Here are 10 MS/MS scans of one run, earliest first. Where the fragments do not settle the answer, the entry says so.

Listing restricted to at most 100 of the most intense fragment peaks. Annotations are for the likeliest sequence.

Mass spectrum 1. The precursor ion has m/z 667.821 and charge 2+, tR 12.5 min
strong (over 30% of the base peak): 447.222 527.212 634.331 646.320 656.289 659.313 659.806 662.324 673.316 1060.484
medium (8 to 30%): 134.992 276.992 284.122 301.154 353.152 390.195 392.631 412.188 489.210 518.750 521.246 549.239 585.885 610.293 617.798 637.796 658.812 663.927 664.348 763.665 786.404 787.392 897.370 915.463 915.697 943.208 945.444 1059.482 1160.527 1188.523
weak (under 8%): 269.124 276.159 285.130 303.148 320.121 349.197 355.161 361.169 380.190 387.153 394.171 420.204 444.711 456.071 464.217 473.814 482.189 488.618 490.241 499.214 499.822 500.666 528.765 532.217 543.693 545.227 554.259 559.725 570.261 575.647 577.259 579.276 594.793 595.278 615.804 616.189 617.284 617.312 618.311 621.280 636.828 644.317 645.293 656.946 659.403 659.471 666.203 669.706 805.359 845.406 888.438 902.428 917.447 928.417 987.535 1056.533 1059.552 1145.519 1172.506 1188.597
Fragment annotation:
276.159,y2
390.195,y3
447.222,y4
673.316,y6
786.404,y7
617.798,y10++
420.204,b3
549.239,b4
662.324,b5
380.190,b6++
888.438,b7
444.711,b7++
945.444,b8
1059.482,b9
1188.523,b10
656.289,y6-NH3
532.217,b4-NH3
644.317,b5-H2O
645.293,b5-NH3
928.417,b8-NH3
464.217,b8-H2O++
521.246,b9-H2O++
634.331,a5
917.447,a8
1160.527,a10
658.812,precursor-H2O++
659.313,precursor-NH3++
284.122,int(PEG)
527.212,int(PEGNE)
Possible peptides: {"[+43.0058]-GYREIPEGNEK": "85%"}
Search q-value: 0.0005

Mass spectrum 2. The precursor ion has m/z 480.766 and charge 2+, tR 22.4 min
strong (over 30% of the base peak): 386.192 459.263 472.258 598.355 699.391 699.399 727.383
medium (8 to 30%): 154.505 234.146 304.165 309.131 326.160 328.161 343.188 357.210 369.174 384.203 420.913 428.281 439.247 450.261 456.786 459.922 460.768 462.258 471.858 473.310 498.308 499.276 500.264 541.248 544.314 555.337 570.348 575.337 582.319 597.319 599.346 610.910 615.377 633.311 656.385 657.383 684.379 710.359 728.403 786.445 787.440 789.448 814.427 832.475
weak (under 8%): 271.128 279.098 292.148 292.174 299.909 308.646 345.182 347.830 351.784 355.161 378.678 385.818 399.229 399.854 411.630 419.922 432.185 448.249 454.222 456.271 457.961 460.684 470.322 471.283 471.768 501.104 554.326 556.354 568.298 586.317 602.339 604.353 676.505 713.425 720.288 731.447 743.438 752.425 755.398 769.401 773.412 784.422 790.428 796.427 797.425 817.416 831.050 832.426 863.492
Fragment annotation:
234.146,y2
462.258,y4
575.337,y5
731.447,y6
386.192,b2
499.276,b3
598.355,b4
727.383,b5
814.427,b6
345.182,y3-H2O
713.425,y6-H2O
369.174,b2-NH3
710.359,b5-NH3
471.283,a3
699.399,a5
471.768,precursor-H2O++
472.258,precursor-NH3++
498.308,int(RLVE)
Possible peptides: {"[+43.0058]-WRLVESK": "85%"}
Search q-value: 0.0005

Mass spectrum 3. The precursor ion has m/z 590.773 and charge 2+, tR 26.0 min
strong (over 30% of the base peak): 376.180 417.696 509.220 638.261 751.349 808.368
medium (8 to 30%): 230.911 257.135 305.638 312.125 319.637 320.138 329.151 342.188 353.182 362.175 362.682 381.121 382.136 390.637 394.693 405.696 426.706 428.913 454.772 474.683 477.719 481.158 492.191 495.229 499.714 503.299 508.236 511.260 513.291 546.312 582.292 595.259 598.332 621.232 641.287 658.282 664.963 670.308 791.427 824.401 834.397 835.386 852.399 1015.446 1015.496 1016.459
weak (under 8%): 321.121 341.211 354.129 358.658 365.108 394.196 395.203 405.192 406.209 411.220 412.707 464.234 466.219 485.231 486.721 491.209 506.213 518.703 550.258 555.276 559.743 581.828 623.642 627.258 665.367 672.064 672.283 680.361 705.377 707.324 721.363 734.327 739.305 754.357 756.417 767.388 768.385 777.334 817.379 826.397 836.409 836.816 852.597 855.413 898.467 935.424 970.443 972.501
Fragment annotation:
329.151,y2
257.135,b2
394.196,b3
509.220,b4
638.261,b5
319.637,b5++
751.349,b6
376.180,b6++
852.399,b7
426.706,b7++
1015.446,b8
508.236,b8++
491.209,b4-H2O
492.191,b4-NH3
621.232,b5-NH3
734.327,b6-NH3
834.397,b7-H2O
417.696,b7-H2O++
499.714,b8-NH3++
824.401,a7
382.136,int(HDE)
Possible peptides: {"[+43.0058]-GRHDELTYF": "80%"}

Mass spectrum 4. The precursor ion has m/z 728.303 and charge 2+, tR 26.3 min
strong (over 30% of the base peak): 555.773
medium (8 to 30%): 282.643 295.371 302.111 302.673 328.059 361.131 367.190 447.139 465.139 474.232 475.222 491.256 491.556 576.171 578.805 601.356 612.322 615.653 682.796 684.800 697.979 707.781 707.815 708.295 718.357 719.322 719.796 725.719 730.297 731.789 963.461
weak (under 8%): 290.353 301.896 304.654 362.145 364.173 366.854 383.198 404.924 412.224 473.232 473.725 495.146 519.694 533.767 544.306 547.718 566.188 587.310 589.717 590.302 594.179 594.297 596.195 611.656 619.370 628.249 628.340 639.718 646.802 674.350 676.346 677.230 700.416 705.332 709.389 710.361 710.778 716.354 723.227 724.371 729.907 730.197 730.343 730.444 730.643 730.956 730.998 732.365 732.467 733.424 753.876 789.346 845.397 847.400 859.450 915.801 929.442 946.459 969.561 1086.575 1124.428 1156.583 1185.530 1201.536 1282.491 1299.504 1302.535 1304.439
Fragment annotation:
491.256,y3
367.190,y5++
963.461,y7
555.773,y8++
594.179,b5
723.227,b6
474.232,y3-NH3
587.310,y4-NH3
716.354,y5-NH3
845.397,y6-NH3
946.459,y7-NH3
473.232,y7-H2O++
473.725,y7-NH3++
328.059,b3-H2O
576.171,b5-H2O
566.188,a5
719.796,precursor-NH3++
Possible peptides: {"C[+39.9949]SDFTEEIC[+57.0215]RR": "40%"}

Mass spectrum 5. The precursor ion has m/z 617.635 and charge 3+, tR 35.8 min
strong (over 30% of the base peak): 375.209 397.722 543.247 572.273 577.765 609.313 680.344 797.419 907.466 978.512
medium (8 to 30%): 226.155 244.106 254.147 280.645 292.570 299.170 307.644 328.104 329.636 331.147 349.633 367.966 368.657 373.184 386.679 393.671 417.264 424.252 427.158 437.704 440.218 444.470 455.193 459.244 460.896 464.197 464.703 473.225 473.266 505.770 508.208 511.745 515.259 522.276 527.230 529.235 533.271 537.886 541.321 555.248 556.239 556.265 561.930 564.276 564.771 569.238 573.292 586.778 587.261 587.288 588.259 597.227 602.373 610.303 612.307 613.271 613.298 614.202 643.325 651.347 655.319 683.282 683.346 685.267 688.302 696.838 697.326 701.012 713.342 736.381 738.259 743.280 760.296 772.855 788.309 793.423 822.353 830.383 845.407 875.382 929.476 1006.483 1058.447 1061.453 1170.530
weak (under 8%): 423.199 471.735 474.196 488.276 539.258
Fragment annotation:
375.209,y3
522.276,y4
609.313,y5
680.344,y6
793.423,y7
907.466,y8
978.512,y9
543.247,b5
760.296,b7
455.193,b4-NH3
685.267,b6-H2O
743.280,b7-NH3
464.197,b9-NH3++
577.765,b11-NH3++
515.259,a5
299.170,int(IAN)
331.147,int(C[+57.0215]GI)
Possible peptides: {"N[+0.9840]KNNAC[+57.0215]GIANLASFPKM": "55%", "NKN[+0.9840]NAC[+57.0215]GIANLASFPKM": "20%", "NKNN[+0.9840]AC[+57.0215]GIANLASFPKM": "15%"}
The doubt is over which residue is modified.
Protein match: Cathepsin K (CTSK, A0AC11BD06)

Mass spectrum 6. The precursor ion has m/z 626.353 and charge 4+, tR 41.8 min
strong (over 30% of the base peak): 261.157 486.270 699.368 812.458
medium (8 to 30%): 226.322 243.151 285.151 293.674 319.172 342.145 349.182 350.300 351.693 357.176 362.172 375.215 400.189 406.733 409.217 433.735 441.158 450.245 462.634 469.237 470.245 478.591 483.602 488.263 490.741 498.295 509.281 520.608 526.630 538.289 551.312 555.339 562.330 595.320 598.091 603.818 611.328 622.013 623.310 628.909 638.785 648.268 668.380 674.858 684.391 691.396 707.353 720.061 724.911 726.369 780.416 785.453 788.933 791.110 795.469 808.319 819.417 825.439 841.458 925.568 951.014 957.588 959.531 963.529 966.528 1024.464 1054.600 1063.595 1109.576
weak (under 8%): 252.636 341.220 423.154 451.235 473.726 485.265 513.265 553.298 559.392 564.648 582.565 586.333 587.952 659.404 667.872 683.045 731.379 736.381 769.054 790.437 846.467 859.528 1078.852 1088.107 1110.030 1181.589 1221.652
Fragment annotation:
261.157,y2
486.270,y4
490.741,y8++
1221.652,y10
611.328,y10++
667.872,y11++
483.602,y12+++
788.933,y13++
1054.600,b9
551.312,b14+++
959.531,b16++
469.237,y4-NH3
780.416,y13-NH3++
951.014,b16-NH3++
Possible peptides: {"[+43.0058]-ATLKDQLIQNLLKEEHVPQNK": "25%", "ATLK[+43.0058]DQLIQNLLKEEHVPQNK": "10%"}
The doubt is over which residue is modified.

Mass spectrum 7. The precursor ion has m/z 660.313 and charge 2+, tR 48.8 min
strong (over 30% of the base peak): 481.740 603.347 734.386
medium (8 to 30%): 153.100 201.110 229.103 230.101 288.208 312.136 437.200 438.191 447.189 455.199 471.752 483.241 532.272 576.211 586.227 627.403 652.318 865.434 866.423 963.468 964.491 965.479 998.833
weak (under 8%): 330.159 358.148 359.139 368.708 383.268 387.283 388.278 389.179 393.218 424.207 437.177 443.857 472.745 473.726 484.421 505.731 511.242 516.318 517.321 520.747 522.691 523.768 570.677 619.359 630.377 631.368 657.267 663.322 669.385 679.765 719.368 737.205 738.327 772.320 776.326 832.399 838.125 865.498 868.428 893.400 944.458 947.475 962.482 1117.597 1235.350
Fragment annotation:
288.208,y2
516.318,y4
603.347,y5
734.386,y6
865.434,y7
962.482,y8
481.740,y8++
532.272,y9++
358.148,b3
455.199,b4
586.227,b5
424.207,y7-H2O++
944.458,y8-H2O
472.745,y8-H2O++
437.177,b4-H2O
229.103,a2
Possible peptides: {"C[+39.9949]LTPMMSEVIR": "70%"}

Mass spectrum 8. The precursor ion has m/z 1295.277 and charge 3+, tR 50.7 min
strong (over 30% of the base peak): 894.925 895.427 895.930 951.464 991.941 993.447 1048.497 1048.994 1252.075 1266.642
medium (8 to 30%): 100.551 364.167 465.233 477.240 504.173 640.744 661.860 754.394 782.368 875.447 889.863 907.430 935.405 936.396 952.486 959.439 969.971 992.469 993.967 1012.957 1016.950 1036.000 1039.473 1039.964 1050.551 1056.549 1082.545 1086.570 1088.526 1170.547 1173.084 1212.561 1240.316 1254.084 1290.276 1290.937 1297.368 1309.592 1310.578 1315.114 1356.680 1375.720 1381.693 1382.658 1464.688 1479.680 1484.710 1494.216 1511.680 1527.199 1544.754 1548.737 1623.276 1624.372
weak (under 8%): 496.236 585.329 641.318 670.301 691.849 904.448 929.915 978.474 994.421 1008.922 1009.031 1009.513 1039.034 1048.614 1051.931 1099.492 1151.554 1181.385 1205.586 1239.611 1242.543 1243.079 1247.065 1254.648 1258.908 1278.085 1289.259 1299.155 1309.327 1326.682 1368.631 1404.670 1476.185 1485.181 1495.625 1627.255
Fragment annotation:
364.167,y3
477.240,y4
1266.642,y11
1381.693,y12
1544.754,y13
894.925,y15++
951.464,y16++
504.173,b4
1511.680,b13
935.405,b17++
991.941,b18++
1048.497,b19++
1170.547,b21++
1252.075,b22++
1309.592,b23++
1151.554,y10-H2O
1484.710,y26-H2O++
1485.181,y26-NH3++
1039.473,b19-H2O++
1039.964,b19-NH3++
1243.079,b22-H2O++
1289.259,precursor-H2O+++
895.427,y15++ iso1
895.930,y15++ iso2
1048.994,b19++ iso1
Possible peptides: {"NMEEPIALHEMDTSN[+0.9840]GVLLPFYDPDTSIIYLC[+57.0215]GK": "45%"}

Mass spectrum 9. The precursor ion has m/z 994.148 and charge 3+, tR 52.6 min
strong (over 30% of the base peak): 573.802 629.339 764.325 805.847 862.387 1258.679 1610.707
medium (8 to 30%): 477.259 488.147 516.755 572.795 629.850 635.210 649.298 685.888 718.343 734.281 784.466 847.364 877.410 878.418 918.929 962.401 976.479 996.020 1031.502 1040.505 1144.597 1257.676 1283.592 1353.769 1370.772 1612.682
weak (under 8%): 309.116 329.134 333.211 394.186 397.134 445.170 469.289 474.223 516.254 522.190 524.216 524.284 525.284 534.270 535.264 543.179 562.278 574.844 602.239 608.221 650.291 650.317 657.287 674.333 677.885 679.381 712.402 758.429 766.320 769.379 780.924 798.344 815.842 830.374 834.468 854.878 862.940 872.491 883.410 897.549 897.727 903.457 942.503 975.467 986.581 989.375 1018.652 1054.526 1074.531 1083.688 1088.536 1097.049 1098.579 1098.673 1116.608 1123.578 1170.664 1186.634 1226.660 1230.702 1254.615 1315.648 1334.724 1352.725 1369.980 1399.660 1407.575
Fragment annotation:
534.270,y5
649.298,y6
764.325,y7
877.410,y8
976.479,y9
562.278,y10++
1283.592,y11
1610.707,y14
805.847,y14++
862.387,y15++
918.929,y16++
975.467,y17++
474.223,b5
718.343,b7
1031.502,b10
1144.597,b11
1257.676,b12
1370.772,b13
488.147,int(PDDC[+57.0215])
635.210,int(PDDC[+57.0215]F)
734.281,int(PDDC[+57.0215]FV)
878.418,y8 iso1
Possible peptides: {"LADSSPFALELLIPDDC[+57.0215]FVLDN[+0.9840]GLC[+57.0215]GK": "95%"}
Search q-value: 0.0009

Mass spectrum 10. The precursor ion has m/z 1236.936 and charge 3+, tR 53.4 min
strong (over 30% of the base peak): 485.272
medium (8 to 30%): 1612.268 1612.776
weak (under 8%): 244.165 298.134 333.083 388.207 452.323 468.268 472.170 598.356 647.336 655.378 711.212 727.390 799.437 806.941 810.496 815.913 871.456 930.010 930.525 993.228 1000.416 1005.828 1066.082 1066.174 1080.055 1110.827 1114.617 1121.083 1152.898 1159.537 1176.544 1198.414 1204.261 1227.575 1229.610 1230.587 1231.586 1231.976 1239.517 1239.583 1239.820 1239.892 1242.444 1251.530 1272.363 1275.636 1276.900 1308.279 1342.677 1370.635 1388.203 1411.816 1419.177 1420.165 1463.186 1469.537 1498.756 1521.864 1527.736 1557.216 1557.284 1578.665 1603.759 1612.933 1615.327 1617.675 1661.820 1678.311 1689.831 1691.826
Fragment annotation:
244.165,y2
485.272,y5
598.356,y6
655.378,y7
871.456,y9
1159.537,y11
1176.544,y20++
452.323,b4
1114.617,b10
1066.082,b18++
1419.177,b23++
1612.268,b27++
1603.759,b27-NH3++
1230.587,precursor-H2O+++
1612.776,b27++ iso1
Possible peptides: {"IKPLGFTEEVEIILQFIC[+57.0215]EC[+57.0215]EC[+57.0215]QSEGIPGSPK via the M+1 peak": "65%", "IKPLGFTEEVEIILQ[+0.9840]FIC[+57.0215]EC[+57.0215]EC[+57.0215]QSEGIPGSPK": "15%"}
Deamidation and a 13C precursor both add about 1 Da.

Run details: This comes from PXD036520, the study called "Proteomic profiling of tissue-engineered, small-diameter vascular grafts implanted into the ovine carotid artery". Organism(s): Ovis aries. Enzyme used for proteolysis: trypsin. Instrument used: timsTOF Pro.